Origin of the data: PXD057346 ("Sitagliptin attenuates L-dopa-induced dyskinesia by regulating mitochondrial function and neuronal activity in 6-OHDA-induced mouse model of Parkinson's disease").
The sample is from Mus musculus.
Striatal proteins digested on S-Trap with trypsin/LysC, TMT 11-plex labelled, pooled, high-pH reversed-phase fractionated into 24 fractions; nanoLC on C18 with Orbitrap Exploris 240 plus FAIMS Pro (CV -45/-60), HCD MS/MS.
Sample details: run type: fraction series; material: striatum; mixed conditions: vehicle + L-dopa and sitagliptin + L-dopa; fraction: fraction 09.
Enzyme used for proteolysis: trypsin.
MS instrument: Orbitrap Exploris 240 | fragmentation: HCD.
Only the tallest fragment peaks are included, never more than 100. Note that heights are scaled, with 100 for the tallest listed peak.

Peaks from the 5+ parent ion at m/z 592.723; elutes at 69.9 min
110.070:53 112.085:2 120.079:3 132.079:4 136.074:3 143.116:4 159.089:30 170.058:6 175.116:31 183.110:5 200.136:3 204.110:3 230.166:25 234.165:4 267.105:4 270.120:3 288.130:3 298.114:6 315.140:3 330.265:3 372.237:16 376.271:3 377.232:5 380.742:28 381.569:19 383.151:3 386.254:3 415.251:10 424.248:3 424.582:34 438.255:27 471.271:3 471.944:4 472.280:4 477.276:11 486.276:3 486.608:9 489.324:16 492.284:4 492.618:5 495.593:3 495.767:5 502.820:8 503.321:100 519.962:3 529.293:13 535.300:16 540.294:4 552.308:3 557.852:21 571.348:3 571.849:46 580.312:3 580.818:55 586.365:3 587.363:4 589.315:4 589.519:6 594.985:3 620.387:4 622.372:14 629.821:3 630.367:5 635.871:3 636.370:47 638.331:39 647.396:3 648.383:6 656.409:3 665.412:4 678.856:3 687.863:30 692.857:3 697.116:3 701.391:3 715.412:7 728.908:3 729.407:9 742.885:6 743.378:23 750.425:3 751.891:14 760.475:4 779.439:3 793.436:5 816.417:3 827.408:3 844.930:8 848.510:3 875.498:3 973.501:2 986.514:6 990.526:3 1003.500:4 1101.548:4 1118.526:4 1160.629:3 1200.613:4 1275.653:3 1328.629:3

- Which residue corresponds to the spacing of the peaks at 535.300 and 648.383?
  Peak-to-peak difference 113.083; matches leucine or isoleucine (L/I), residue mass 113.084.

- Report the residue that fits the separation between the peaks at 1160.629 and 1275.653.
  Observed difference: 115.024. Matching residue: asparagine (N) with deamidation. Residue mass: 115.027.

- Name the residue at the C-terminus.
  R (arginine).

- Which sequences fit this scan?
  [TMT6plex]-FTGIK[TMT6plex]HEWQVN[Deamidated]GLDDIK[TMT6plex]DR, near certain, 99%

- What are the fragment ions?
  - 503.321: b5++
- 580.818: y8++
- 110.070: imm. H
- 636.370: b7++
- 571.849: b6++
- 638.331: y9++
- 424.582: b7+++
- 175.116: y1
- 159.089: imm. W
- 687.863: y10++
- 380.742: y4++
- 438.255: y5++
- 230.166: cleaved tag
- 743.378: y11-NH3++
- 381.569: b6+++
- 535.300: b3
- 751.891: y11++
- 529.293: b9+++
- 486.608: b8+++
- 729.407: b8++
- 844.930: y12++
- 648.383: b4
- 589.519: prec-NH3^5 isotope
- 742.885: y11-H2O++
- 495.767: y6++
- 793.436: b9++
- 630.367: y3-NH3
- 377.232: b1
- 760.475: y4
- 620.387: a4
- 267.105: HE internal
- 589.315: prec-NH3^5
- 552.308: y7++
- 586.365: DIK[TMT6plex] internal
- 629.821: y9-NH3++
- 701.391: DDIK[TMT6plex] internal
- 315.140: WQ internal
- 1160.629: y8
- 875.498: y5
- 1275.653: y9
- 120.079: imm. F
- 990.526: y6
- 647.396: y3
- 678.856: y10-H2O++
- 112.085: imm. R-NH3
- 973.501: y6-NH3

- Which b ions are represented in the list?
  b1, b3, b4, b5, b6, b7, b8 and b9.

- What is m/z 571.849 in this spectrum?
  The signal at m/z 571.849 corresponds to b6++, namely the first 6 residues (FTGIKH), charge 2+.